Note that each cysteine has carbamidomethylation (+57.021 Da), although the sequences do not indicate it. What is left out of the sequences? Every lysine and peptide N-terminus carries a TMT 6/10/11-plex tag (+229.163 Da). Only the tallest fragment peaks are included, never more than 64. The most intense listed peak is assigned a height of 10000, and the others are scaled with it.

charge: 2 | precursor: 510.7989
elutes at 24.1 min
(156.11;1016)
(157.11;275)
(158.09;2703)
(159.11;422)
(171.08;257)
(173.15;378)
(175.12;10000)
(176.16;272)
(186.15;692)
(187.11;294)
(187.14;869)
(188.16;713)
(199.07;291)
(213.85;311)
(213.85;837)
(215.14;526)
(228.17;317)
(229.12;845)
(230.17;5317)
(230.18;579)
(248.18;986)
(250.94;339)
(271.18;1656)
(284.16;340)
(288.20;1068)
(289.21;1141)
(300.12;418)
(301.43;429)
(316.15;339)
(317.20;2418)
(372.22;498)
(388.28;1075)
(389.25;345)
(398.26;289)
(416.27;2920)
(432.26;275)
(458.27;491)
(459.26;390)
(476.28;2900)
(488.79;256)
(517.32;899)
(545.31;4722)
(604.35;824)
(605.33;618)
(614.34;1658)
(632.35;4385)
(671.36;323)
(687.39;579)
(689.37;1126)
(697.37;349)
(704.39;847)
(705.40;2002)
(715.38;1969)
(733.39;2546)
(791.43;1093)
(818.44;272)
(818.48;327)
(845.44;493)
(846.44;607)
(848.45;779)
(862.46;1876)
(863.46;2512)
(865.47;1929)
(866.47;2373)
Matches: {"SVESTLR": 0.99}
PTMs: only the fixed ones
Formula: C40[13C]4H78N11[15N]O15
Monoisotopic mass: 1019.5814 Da
Bonds covered: 6 of 6
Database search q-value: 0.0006
Precursor neutral mass: 1019.583 Da
Interpreted peaks:
ion	m/z
y1+	175.12
y2+	288.20
y3+	389.25
y4+	476.28
y5+	605.33
y6+	704.39
b1+	317.20
b2+	416.27
b3+	545.31
b4+	632.35
b5+	733.39
y1-H2O+	157.11
y1-NH3+	158.09
y2-NH3+	271.18
y3-NH3+	372.22
y4-H2O+	458.27
y4-NH3+	459.26
b2-H2O+	398.26
b4-H2O+	614.34
b5-H2O+	715.38
a1+	289.21
a2+	388.28
a3+	517.32
a4+	604.35
a5+	705.40
int(TL-CO)	187.14
int(TL)	215.14
int(VE)	229.12
int(VES)	316.15
intact tag	230.17

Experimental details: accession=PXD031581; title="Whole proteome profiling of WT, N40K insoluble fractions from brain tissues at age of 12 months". Sample species: Mus musculus. Experimental condition: run type: fraction series; material: hippocampus; time: 12 months of age; extract: RIPA-insoluble fraction (8 M urea, 2% SDS); tmt mix: wild type and N40K transgenic; fraction: 32. Digestion protease: trypsin. The fragmentation method was HCD, and the measurements were made on Q Exactive HF.